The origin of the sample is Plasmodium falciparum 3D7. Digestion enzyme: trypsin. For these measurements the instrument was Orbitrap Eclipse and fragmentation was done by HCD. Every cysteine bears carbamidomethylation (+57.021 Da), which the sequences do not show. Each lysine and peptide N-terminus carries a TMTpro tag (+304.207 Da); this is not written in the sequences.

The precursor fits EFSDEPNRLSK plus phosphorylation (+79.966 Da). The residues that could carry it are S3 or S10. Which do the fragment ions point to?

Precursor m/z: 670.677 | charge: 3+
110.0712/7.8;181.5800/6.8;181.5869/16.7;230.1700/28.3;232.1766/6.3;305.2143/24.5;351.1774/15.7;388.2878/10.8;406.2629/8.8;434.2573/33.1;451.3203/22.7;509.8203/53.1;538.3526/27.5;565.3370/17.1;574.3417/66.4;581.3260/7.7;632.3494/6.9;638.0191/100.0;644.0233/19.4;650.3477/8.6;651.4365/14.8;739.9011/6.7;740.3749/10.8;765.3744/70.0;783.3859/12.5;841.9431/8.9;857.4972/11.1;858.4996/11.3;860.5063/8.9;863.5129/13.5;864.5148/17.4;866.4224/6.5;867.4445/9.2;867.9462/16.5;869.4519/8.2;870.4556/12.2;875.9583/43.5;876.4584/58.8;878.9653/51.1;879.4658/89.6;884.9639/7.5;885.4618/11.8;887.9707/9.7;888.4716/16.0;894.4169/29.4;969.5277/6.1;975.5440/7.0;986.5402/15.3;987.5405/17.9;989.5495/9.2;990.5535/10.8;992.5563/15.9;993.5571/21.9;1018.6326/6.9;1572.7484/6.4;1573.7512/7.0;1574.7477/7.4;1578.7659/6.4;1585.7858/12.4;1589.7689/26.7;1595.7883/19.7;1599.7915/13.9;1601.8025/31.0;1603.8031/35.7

What is seen for y6++ at 509.8203, y2 at 538.3526 and y7++ at 574.3417 fits S3 and does not fit S10. The modification is placed on S3, which gives EFS(ph)DEPNRLSK.

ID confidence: very high, 99%
Annotated peaks: 305.2143 (intact tag), 406.2629 (a1), 434.2573 (b1), 451.3203 (y1), 509.8203 (y6++), 538.3526 (y2), 565.3370 (y7-H2O++), 574.3417 (y7++), 581.3260 (b2), 638.0191 (p-H3PO4+++), 650.3477 (b3-H3PO4), 651.4365 (y3), 739.9011 (y10-H3PO4++), 765.3744 (b4-H3PO4), 894.4169 (b5-H3PO4), 1018.6326 (y6)